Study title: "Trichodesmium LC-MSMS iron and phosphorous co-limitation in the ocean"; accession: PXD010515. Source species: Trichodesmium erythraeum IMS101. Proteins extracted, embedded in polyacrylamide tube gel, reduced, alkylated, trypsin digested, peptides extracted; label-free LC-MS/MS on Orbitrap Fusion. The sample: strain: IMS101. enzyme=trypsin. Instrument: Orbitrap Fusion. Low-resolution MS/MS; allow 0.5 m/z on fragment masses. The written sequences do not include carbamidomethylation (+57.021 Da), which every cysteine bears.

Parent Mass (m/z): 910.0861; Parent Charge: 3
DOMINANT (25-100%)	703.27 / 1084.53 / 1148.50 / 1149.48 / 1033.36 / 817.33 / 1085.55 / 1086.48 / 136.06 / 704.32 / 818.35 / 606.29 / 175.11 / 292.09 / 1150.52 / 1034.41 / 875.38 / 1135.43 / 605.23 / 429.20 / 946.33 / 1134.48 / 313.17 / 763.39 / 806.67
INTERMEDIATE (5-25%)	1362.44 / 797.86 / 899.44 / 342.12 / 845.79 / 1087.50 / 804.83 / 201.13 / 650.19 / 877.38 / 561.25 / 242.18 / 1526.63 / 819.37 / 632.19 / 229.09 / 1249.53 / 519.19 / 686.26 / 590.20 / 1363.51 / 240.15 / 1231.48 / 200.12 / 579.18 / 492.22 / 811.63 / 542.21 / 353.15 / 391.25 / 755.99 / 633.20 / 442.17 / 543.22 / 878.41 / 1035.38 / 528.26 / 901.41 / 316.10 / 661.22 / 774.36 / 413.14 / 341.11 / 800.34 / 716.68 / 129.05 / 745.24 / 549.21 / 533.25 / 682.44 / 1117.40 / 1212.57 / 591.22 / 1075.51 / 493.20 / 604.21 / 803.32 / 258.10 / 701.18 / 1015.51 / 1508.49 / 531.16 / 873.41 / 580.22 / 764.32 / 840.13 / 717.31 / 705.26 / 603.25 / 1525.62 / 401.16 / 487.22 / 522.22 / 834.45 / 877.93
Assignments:
175.11 y1
391.25 y3
492.22 y4
606.29 y5
703.27 y6
817.33 y7
946.33 y8
1033.36 y9
1134.48 y10
1525.62 y13
579.18 b5
650.19 b6
834.45 b8
797.86 b14(2+)
686.26 y6-NH3
800.34 y7-NH3
1231.48 y11-NH3
632.19 b6-H2O
763.39 b7 or y13(2+)
1075.51 b10 or y19(2+)
136.06 imm Y
704.32 y6 isotope
818.35 y7 isotope
1034.41 y9 isotope
Candidates, best first:
1. ADYQTAIAQIQYNNTSENPNTTDR | almost certain
Modifications: none; Monoisotopic mass: 2727.2372 Da; Error: -0.3 ppm; Explained intensity: 31%; Bond coverage: 13 of 23; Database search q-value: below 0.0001; Species: Trichodesmium erythraeum; Observed mass: 2727.236 Da